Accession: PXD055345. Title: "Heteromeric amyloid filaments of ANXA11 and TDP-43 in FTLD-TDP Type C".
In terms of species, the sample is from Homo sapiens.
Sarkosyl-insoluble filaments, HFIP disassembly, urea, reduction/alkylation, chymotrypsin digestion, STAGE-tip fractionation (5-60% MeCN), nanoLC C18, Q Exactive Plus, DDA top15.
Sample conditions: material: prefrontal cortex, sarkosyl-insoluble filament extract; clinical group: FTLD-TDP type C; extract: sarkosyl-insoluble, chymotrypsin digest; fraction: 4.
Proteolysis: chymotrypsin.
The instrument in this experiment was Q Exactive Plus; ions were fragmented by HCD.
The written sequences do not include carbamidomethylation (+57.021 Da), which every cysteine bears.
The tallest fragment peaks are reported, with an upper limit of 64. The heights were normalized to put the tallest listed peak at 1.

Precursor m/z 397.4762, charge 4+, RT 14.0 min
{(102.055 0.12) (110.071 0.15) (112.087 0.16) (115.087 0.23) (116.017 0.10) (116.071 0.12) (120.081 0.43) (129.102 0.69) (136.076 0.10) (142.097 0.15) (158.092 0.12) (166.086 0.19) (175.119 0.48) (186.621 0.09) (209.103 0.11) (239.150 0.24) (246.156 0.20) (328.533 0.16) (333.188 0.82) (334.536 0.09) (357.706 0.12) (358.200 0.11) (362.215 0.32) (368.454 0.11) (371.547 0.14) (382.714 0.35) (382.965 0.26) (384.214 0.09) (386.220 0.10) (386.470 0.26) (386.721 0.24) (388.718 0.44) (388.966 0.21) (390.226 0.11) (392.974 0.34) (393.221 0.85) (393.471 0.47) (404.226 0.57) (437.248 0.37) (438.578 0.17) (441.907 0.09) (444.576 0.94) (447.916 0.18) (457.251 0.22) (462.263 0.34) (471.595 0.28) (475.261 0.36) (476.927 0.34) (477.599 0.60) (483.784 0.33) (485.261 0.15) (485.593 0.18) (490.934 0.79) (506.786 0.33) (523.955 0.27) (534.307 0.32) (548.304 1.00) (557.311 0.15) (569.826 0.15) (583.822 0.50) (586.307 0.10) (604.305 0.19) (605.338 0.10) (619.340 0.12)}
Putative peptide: VRGSGTRLREAASAR (0.99)
Calculated monoisotopic mass: 1585.8761 Da
Cleavages seen: 9 of 14
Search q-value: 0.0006
Protein match: Immunoglobulin superfamily member 8 (IGSF8, Q969P0)
Residues: 412-426
Specificity: one end was not made by the enzyme
Residues the ladder does not order: V1-R2, G3-G5, T6-R7, L8-R9
Annotation:
102.06: immonium E
112.09: immonium R-NH3
120.08: b2-NH3++
158.09: y1-NH3
175.12: y1
239.15: b2-NH3
246.16: y2
328.53: b9+++
333.19: y3
357.71: b7++
371.55: b10+++
392.97: precursor-H2O++++
393.22: precursor-NH3++++
393.47: precursor-NH3++++ iso1
404.23: y4
437.25: y8++
444.58: y13+++
447.92: b13+++
457.25: b5
471.60: b14+++
475.26: y5
483.78: b9-NH3++
506.79: y9-NH3++
548.30: b10-NH3++
557.31: y10-NH3++
583.82: b11-NH3++
604.31: y6
619.34: b12-NH3++